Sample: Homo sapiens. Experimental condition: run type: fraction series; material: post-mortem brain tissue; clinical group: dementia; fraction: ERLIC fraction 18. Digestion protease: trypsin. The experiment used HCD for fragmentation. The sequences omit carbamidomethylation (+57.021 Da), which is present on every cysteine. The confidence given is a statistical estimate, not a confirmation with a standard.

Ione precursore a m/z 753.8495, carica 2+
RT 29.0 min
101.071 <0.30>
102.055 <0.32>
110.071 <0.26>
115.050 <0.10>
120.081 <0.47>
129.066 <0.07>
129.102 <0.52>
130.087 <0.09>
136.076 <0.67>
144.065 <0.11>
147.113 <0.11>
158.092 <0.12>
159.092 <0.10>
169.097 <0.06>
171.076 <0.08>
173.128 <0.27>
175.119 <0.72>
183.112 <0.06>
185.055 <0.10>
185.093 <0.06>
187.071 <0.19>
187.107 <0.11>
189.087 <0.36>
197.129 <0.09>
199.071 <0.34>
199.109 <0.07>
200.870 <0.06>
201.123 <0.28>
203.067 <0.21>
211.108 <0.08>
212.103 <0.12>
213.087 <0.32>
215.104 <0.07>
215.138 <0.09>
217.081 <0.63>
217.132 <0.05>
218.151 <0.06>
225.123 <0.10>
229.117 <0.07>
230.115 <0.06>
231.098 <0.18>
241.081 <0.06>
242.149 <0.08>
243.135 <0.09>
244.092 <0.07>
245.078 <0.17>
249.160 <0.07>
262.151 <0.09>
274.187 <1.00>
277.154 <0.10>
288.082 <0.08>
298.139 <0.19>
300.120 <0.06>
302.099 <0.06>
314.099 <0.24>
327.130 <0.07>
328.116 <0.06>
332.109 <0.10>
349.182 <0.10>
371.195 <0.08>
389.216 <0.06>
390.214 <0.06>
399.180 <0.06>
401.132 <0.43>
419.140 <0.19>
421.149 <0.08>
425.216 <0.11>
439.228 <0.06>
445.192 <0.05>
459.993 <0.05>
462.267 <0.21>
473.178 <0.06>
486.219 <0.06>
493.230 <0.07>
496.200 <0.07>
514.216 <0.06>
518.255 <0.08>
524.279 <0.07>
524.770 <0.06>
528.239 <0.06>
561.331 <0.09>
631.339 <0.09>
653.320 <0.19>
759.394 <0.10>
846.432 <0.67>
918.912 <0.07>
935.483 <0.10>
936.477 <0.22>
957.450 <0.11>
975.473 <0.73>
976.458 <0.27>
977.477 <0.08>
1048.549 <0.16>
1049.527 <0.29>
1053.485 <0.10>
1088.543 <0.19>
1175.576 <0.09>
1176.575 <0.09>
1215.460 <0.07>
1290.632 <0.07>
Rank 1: DTDSLQ[Deamidated]SQIEDVR
Match confidence: very high, 99%
Precursor mass error: -0.1 ppm
Protein match: Microtubule-actin cross-linking factor 1, isoforms 1/2/3/4/5 (MACF1, Q9UPN3)
Residues: 5156-5168
Species: Homo sapiens
Observed mass: 1505.684 Da
Residues the ladder does not order: D1-T2
Assignments: 101.071 -> imm. Q; 102.055 -> imm. E; 158.092 -> y1-NH3; 175.119 -> y1; 189.087 -> a2; 199.071 -> b2-H2O; 217.081 -> b2; 274.187 -> y2; 314.099 -> b3-H2O; 332.109 -> b3; 371.195 -> y6-H2O^2; 389.216 -> y3; 401.132 -> b4-H2O; 419.140 -> b4; 445.192 -> int DSLQ[Deamidated]; 486.219 -> int QIED; 514.216 -> b5-H2O; 518.255 -> y4; 631.339 -> y5; 759.394 -> y6; 846.432 -> y7; 957.450 -> y8-H2O; 975.473 -> y8; 1088.543 -> y9; 1175.576 -> y10; 1176.575 -> y10 iso1; 1290.632 -> y11